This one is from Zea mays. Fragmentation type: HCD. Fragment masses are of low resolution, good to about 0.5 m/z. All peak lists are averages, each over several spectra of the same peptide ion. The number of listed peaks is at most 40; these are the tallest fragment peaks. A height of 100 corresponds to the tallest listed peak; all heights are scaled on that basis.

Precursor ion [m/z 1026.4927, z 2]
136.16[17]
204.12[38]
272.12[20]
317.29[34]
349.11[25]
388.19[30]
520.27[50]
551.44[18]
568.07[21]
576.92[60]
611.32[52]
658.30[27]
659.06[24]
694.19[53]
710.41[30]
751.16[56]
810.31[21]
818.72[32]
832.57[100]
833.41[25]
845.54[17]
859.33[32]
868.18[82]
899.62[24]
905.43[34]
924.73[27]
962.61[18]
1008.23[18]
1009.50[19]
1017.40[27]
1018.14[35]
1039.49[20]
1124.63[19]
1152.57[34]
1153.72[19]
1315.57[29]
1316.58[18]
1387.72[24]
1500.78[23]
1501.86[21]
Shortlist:
#1 RDHSDVSNQLYAN[Deamidated]YAIGK (confidence 95%)
Molecular formula: C88H134N26O31
Monoisotopic mass: 2050.9708 Da
Explained intensity: 47%
Annotated peaks: {"136.16": "Imm-Y", "204.12": "y(2)", "272.12": "b(2)", "317.29": "y(3)", "388.19": "y(4)", "520.27": "b(9)^2+", "551.44": "y(5)", "576.92": "b(10)^2+", "611.32": "b(5)", "658.30": "b(11)^2+", "694.19": "b(12)^2+", "710.41": "b(6)", "1017.40": "precursor-H2O^2+", "1039.49": "b(9)", "1124.63": "y(10)-NH3", "1152.57": "b(10)", "1153.72": "b(10) isotope", "1315.57": "b(11)", "1316.58": "b(11) isotope"}